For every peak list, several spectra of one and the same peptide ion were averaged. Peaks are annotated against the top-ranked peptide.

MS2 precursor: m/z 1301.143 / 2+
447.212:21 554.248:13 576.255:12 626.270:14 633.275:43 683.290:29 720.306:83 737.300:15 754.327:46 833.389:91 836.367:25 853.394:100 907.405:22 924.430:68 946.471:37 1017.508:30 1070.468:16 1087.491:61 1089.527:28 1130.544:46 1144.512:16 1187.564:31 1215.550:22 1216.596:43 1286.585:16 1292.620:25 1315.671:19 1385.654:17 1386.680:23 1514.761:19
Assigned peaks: y4 = 447.212 | b5 = 554.248 | y5 = 576.255 | y6 = 633.275 | b6 = 683.290 | y7 = 720.306 | b7-NH3 = 737.300 | b7 = 754.327 | y8 = 833.389 | b8-NH3 = 836.367 | b8 = 853.394 | b9-NH3 = 907.405 | b9 = 924.430 | y9 = 946.471 | y10 = 1017.508 | b10-NH3 = 1070.468 | b10 = 1087.491 | y23 2+ = 1130.544 | b11 = 1144.512 | y24 2+ = 1187.564 | b12 = 1215.550 | y12 = 1216.596 | b13 = 1286.585 | p-NH3 2+ = 1292.620 | y13 = 1315.671 | b14 = 1385.654 | b14 isotope = 1386.680 | y16 = 1514.761
Call: NINPDEAVAYGAAVQAAILSGEGNEK
Chance of being right: 99%
PTMs: none
Elemental formula: C111H177N31O41
Intensity explained: 96%

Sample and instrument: Organism(s): Zea mays. Fragmentation = CID.